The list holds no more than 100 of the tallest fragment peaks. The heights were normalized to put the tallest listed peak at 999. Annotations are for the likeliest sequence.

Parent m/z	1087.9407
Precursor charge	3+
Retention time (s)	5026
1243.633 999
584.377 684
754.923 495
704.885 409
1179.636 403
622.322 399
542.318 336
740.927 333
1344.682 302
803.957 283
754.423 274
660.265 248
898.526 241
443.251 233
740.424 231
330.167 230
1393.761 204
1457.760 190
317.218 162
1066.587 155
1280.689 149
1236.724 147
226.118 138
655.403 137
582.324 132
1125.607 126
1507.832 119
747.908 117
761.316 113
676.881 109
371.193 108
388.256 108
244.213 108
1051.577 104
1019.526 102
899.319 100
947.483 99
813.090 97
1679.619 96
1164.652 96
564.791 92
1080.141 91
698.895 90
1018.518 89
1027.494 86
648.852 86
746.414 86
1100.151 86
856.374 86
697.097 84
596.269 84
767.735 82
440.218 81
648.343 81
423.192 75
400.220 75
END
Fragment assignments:
ion	m/z
y3 +VAK	317.22
y4 +A	388.26
y6 +PV	584.38
y9 +M[Oxidation]TD	947.48
y10 +A	1018.52
y12 +PQ	1243.63
y12^2	622.32
y13 +T	1344.68
y14 +L	1457.76
b3 +TLD	330.17
b4 +I	443.25
b5 +V	542.32
b6 +I	655.40
b8 +KD	898.53
b11 +PQI	1236.72
b13^2 +DG	704.89
b14 +V	1507.83
b14^2	754.42
b15^2 +V	803.96
y11-18^2	564.79
y12-64	1179.64
y13-64	1280.69
y14-64	1393.76
y22-17^2	1125.61
int. PQ	226.12
int. DGVV	371.19
int. PQAM[Oxidation]TD	660.27
b14^2 iso1	754.92
y10 iso1	1019.53
Peptide matches:
#1 TLDIVIKDPQIDGVVVVLTPQAM[Oxidation]TDPVAVAK (0.99)
Formula: C146H249N35O46S
Monoisotopic mass: 3260.7942 Da
Precursor mass error: +1.9 ppm
Matched intensity: 72%
Taxon: Entamoeba histolytica
Order not fixed by the main ion series: T1-D3, K7-D8, P9-I11, D12-G13, P20-Q21, M23-D25, P26-V27, V29-K31

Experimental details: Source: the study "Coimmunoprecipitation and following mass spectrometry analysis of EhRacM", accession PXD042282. Sample organism: Entamoeba histolytica HM-1:IMSS. Experimental condition: strain: HM-1:IMSS; material: trophozoites; genotype: HA-EhRacM overexpression; treatment: DSP crosslinking; medium: BIS medium; extract: anti-HA co-immunoprecipitation eluate. The peptides come from proteins digested with trypsin. Recorded on Orbitrap Fusion Lumos.